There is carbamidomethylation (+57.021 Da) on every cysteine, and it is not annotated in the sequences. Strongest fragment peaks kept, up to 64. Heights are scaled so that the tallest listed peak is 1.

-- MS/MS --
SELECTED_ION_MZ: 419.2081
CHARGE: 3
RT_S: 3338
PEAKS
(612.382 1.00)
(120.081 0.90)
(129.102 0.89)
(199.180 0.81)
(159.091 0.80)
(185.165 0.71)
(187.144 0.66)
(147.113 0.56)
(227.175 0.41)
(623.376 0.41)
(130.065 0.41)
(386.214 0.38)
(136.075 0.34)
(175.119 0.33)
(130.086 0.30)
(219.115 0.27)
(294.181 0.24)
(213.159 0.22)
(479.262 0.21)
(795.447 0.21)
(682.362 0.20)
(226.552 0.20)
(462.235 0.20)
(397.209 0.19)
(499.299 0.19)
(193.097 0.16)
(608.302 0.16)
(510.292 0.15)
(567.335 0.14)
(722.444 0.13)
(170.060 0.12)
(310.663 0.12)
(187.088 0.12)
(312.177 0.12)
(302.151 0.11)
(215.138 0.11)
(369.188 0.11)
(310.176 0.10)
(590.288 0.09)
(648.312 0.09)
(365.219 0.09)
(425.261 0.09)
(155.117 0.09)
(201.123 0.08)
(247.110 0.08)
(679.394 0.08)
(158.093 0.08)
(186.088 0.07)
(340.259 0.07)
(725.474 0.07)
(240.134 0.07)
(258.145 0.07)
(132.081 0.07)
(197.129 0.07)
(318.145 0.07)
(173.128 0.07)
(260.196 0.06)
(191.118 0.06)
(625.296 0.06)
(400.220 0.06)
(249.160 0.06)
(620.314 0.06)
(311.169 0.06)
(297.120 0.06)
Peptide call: KEGFWENAFK, high, 99%
Mods: none
Formula: C60H82N14O16
Precursor error: -0.7 ppm
Intensity explained: 33%
Bond coverage: 7 of 9
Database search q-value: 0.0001
From protein: Oligoendopeptidase F (Ferpe_1520, H9UDJ5)
Location: 554-563
Taxon: Fervidobacterium pennivorans
Neutral mass: 1254.602 Da
Ion assignments:
imm F 120.081
y1-H2O 129.102
imm W 159.091
y1 147.113
y1-NH3 130.086
y2 294.181
y4 479.262
b4 462.235
y5 608.302
y5-H2O 590.288
b5 648.312
y3 365.219
y4²⁺ 240.134
b2 258.145
a5 620.314
Likely also present: LVILSYK [z=2] - b2 213.159, y2 310.176, y3 397.209, y4 510.292, y5 623.376, y6 722.444

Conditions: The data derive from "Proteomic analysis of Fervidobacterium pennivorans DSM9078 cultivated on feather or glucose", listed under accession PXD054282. Biological source: Fervidobacterium pennivorans DSM 9078. Protease used: trypsin. The instrument used was Orbitrap Exploris 480.